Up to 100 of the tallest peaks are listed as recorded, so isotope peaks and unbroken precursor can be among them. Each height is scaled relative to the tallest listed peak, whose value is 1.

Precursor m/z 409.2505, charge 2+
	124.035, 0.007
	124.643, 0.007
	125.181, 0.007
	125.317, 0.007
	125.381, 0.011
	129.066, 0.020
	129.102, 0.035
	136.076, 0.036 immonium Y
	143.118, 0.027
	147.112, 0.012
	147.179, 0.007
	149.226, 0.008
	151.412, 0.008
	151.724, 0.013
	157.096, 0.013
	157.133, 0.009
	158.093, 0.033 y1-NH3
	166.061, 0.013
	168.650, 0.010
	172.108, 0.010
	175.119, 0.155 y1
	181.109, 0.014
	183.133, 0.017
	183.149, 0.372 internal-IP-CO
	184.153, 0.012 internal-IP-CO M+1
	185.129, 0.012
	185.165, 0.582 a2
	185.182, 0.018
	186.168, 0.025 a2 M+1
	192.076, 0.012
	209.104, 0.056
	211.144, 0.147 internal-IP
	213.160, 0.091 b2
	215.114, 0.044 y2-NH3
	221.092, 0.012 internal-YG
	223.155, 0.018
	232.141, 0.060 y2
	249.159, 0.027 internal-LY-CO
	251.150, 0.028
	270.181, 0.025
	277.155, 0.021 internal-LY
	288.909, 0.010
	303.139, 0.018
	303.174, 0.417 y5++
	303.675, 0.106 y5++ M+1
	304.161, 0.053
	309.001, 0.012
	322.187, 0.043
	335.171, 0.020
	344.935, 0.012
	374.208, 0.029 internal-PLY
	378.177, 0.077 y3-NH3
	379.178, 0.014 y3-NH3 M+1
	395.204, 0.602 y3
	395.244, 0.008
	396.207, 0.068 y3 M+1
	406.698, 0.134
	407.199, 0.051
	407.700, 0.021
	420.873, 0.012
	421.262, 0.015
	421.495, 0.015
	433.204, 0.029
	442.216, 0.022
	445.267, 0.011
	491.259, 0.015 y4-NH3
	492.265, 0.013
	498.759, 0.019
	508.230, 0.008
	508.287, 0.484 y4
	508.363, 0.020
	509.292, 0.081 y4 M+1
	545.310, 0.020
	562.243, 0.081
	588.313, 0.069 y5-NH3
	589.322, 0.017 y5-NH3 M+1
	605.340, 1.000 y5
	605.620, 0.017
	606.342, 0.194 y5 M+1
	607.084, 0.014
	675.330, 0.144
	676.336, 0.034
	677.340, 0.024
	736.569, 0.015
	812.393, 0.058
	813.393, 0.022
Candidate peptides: {"VIPLYGR": 0.98}
Explained intensity: 77% | Backbone bonds with an ion: 5 of 6 | Taxon: Homo sapiens | Residues the ladder does not order: V1-I2

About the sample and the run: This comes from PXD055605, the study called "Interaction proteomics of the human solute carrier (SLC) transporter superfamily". Organism(s): Homo sapiens. The protease here was trypsin. The mass spectrometer used was Q Exactive, with HCD as the fragmentation method.